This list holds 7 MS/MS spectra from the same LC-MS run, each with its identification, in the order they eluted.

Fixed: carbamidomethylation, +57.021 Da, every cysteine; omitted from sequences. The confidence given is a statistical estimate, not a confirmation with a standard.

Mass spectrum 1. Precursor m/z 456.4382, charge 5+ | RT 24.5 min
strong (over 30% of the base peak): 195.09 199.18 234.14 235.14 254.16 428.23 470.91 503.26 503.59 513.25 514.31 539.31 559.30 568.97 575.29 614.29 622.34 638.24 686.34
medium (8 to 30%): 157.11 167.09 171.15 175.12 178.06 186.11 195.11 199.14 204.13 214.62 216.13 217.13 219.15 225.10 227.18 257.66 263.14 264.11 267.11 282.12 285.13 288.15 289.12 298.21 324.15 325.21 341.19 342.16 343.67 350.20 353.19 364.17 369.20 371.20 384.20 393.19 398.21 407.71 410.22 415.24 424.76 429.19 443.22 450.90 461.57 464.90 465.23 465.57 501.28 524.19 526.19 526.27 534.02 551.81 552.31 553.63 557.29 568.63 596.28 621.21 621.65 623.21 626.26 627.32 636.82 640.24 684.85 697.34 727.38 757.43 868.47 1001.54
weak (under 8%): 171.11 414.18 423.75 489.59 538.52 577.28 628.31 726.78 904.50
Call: RPSGQMRPDQTRPPVFGHSK
Probability: 99%
Competing matches: -
Chemical formula: C97H156N34O28S
Intensity explained: 40%
Organism: Dicentrarchus labrax
Precursor neutral mass: 2277.155 Da
Fragment annotation: 186.11 is y3^2, 214.62 is y4^2, 216.13 is y2-18, 234.14 is y2, 254.16 is b2, 264.11 is int GHS-18, 282.12 is int GHS, 288.15 is y5^2, 341.19 is b3, 342.16 is int FGH, 353.19 is y3-18, 371.20 is y3, 398.21 is b4, 410.22 is y4-18, 428.23 is y4, 429.19 is int FGHS, 470.91 is b12^3, 503.26 is b13^3, 503.59 is b13^3 M+1, 513.25 is b9^2, 526.27 is b5, 557.29 is y5-18, 568.63 is b15^3, 568.97 is b15^3 M+1, 575.29 is y5, 577.28 is b10^2, 697.34 is b12-17^2, 868.47 is y8
Probably co-isolated: VFHETLNCCGK (3+, m/z 455.54): 204.13 is y2, 364.17 is y3, 384.20 is b3, 524.19 is y4, 614.29 is b5, 638.24 is y5, 727.38 is b6

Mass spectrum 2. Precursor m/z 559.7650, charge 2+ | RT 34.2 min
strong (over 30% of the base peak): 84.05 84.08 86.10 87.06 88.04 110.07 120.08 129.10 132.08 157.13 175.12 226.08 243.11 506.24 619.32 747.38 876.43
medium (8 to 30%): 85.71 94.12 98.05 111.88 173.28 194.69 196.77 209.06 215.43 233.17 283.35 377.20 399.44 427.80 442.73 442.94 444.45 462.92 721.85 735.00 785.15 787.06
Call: NQEGALEMAR
Probability: 99%
Competing matches: -
Chemical formula: C44H75N15O17S
Intensity explained: 46%
Organism: Dicentrarchus labrax
Precursor neutral mass: 1117.515 Da
Fragment annotation: 84.05 is E-18 immonium, 86.10 is L/I immonium, 87.06 is a1, 175.12 is y1, 226.08 is b2-17, 243.11 is b2, 377.20 is y3, 506.24 is y4, 619.32 is y5, 747.38 is y7, 876.43 is y8

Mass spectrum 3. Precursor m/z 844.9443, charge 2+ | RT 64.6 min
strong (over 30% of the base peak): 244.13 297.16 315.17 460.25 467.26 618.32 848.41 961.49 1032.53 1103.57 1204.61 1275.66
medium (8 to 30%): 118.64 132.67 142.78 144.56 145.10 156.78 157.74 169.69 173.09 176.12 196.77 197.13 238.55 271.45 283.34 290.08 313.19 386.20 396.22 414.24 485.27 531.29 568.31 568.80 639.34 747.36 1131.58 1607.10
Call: TAAAVATAAITESAPTSR
Probability: 99%
Competing matches: -
Chemical formula: C70H121N21O27
Intensity explained: 76%
Organism: Dicentrarchus labrax
Precursor neutral mass: 1687.874 Da
Fragment annotation: 145.10 is a2, 173.09 is b2, 244.13 is b3, 297.16 is b4-18, 313.19 is int AAAV, 315.17 is b4, 396.22 is b5-18, 414.24 is b5, 460.25 is y4, 467.26 is b6-18, 485.27 is b6, 531.29 is y5, 568.31 is b7-18, 618.32 is y6, 639.34 is b8-18, 747.36 is y7, 848.41 is y8, 961.49 is y9, 1032.53 is y10, 1103.57 is y11, 1204.61 is y12, 1275.66 is y13

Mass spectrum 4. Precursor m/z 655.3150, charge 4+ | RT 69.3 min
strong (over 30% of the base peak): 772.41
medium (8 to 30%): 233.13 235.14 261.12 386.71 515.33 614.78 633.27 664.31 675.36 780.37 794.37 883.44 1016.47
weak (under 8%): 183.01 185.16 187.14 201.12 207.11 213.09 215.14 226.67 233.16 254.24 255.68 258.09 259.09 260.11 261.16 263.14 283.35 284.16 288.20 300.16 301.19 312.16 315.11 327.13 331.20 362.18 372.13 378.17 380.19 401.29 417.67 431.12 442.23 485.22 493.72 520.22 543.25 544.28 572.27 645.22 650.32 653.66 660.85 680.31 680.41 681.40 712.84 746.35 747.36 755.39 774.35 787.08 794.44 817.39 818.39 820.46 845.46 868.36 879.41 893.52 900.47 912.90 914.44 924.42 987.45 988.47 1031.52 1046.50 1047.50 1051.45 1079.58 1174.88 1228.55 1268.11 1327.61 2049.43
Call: LEHYHQAHPDVPYMQPCNLLR
Probability: 99%
Competing matches: -
Chemical formula: C116H172N34O32S2
Intensity explained: 65%
Organism: Dicentrarchus labrax
Precursor neutral mass: 2617.231 Da
Fragment annotation: 213.09 is int PD, 215.14 is a2, 233.13 is int PY-28, 258.09 is int PC, 260.11 is int MQ, 261.12 is int PY, 288.20 is y2, 312.16 is int PDV, 362.18 is b3-18, 372.13 is int PCN, 380.19 is b3, 386.71 is y6^2, 401.29 is y3, 485.22 is int PCNL, 515.33 is y4, 520.22 is int PYMQ, 543.25 is b4, 572.27 is int PDVPY, 614.78 is b10^2, 664.31 is b11^2, 675.36 is y5, 680.31 is b5, 712.84 is b12^2, 755.39 is y6-17, 772.41 is y6, 794.37 is b13^2, 879.41 is b7, 883.44 is y7-17, 900.47 is y7, 988.47 is a8, 1016.47 is b8, 1031.52 is y8, 1228.55 is b10, 1327.61 is b11

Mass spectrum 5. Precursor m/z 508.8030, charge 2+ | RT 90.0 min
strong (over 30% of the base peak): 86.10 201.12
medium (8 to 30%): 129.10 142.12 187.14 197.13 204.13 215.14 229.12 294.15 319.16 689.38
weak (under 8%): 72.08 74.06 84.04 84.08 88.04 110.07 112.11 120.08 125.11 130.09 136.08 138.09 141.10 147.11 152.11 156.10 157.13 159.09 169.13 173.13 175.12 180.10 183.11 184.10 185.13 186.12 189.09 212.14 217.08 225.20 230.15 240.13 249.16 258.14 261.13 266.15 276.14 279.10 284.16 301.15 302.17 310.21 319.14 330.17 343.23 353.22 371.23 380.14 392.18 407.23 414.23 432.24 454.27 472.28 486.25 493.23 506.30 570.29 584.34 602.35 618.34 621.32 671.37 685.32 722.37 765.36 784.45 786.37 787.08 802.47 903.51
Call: LTLSGLIDGK
Probability: 99%
Competing matches: -
Chemical formula: C45H81N11O15
Intensity explained: 73%
Organism: Dicentrarchus labrax
Precursor neutral mass: 1015.591 Da
Fragment annotation: 74.06 is T immonium, 84.08 is K-17 immonium, 86.10 is L/I immonium, 88.04 is D immonium, 129.10 is y1-18, 130.09 is y1-17, 147.11 is y1, 173.13 is int LS-28, 183.11 is int LS-18, 186.12 is y2-18, 187.14 is a2, 197.13 is b2-18, 201.12 is int LS, 204.13 is y2, 215.14 is b2, 229.12 is int ID, 240.13 is int LSG-18, 258.14 is int LSG, 284.16 is int TLS-18, 301.15 is y3-18, 302.17 is int TLS, 310.21 is b3-18, 319.16 is y3, 371.23 is int LSGL, 414.23 is y4-18, 432.24 is y4, 454.27 is b5-18, 472.28 is b5, 584.34 is y6-18, 602.35 is y6, 671.37 is y7-18, 689.38 is y7, 784.45 is y8-18, 802.47 is y8, 903.51 is y9

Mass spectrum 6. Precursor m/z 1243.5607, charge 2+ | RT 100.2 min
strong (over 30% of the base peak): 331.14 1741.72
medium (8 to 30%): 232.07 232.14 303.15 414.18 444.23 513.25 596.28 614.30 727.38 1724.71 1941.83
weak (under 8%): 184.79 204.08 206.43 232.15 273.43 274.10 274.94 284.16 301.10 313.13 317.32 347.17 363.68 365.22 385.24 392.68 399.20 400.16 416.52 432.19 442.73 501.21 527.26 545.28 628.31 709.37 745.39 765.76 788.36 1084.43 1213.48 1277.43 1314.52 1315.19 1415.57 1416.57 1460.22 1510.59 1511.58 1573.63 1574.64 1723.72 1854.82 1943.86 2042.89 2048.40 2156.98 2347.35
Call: CAVITSIPASATTEFQCNGMDGR
Probability: 99%
Competing matches: -
Chemical formula: C101H164N30O37S3
Intensity explained: 70%
Organism: Dicentrarchus labrax
Precursor neutral mass: 2485.107 Da
Fragment annotation: 204.08 is a2, 232.07 is b2, 232.14 is y2, 303.15 is a3, 313.13 is b3-18, 331.14 is b3, 347.17 is y3, 385.24 is int AVIT, 444.23 is b4, 527.26 is b5-18, 545.28 is b5, 614.30 is b6-18, 727.38 is b7-18, 745.39 is b7, 1084.43 is y9, 1213.48 is y10, 1314.52 is y11, 1415.57 is y12, 1416.57 is y12 M+1, 1573.63 is y14, 1574.64 is y14 M+1, 1723.72 is y16-18, 1724.71 is y16-17, 1741.72 is y16, 1854.82 is y17, 1941.83 is y18, 2042.89 is y19

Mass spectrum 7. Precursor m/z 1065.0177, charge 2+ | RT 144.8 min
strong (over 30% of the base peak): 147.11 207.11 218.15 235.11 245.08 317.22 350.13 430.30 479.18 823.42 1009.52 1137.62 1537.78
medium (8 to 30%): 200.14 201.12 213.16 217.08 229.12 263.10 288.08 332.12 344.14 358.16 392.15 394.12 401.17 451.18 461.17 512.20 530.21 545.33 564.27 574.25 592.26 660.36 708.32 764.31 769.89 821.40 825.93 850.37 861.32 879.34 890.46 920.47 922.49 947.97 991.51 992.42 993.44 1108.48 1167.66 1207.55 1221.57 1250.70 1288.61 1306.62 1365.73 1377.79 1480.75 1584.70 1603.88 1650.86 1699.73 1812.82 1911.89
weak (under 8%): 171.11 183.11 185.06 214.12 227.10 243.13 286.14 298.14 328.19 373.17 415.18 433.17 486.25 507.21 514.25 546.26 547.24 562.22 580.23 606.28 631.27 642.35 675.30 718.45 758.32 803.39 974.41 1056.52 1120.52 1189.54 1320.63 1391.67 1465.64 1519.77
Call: SFDELGDDIKSVYDDLVAK
Probability: 99%
Competing matches: -
Chemical formula: C94H145N21O35
Intensity explained: 82%
Precursor neutral mass: 2128.021 Da
Fragment annotation: 147.11 is y1, 171.11 is int LG, 200.14 is y2-18, 201.12 is y2-17, 207.11 is a2, 213.16 is int LV, 217.08 is int DE-28, 218.15 is y2, 229.12 is int DI, 235.11 is b2, 243.13 is int EL, 245.08 is int DE, 263.10 is int FD, 286.14 is int LGD, 288.08 is int GDD, 317.22 is y3, 328.19 is int DLV, 332.12 is b3-18, 344.14 is int DDI, 350.13 is b3, 358.16 is int DEL, 392.15 is int FDE, 394.12 is int YDD, 401.17 is int LGDD, 415.18 is int DELG, 430.30 is y4, 451.18 is a4, 461.17 is b4-18, 479.18 is b4, 507.21 is int YDDL, 545.33 is y5, 564.27 is a5, 574.25 is b5-18, 592.26 is b5, 631.27 is b6-18, 642.35 is y6-18, 660.36 is y6, 764.31 is b7, 823.42 is y7, 825.93 is y15^2, 850.37 is b15^2, 861.32 is b8-18, 879.34 is b8, 890.46 is y16^2, 922.49 is y8, 947.97 is y17^2, 974.41 is b9-18, 991.51 is y9-18, 992.42 is b9, 1009.52 is y9, 1120.52 is b10, 1137.62 is y10, 1189.54 is b11-18, 1207.55 is b11, 1250.70 is y11, 1288.61 is b12-18, 1306.62 is b12, 1365.73 is y12, 1480.75 is y13, 1519.77 is y14-18, 1537.78 is y14, 1584.70 is b14, 1650.86 is y15, 1699.73 is b15, 1812.82 is b16, 1911.89 is b17

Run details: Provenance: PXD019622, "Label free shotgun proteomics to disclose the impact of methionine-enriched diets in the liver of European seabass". Species sampled: Dicentrarchus labrax. Experimental condition: material: liver; time: 85 days of feeding. Peptides were generated by digestion with trypsin. Which instrument? Q Exactive.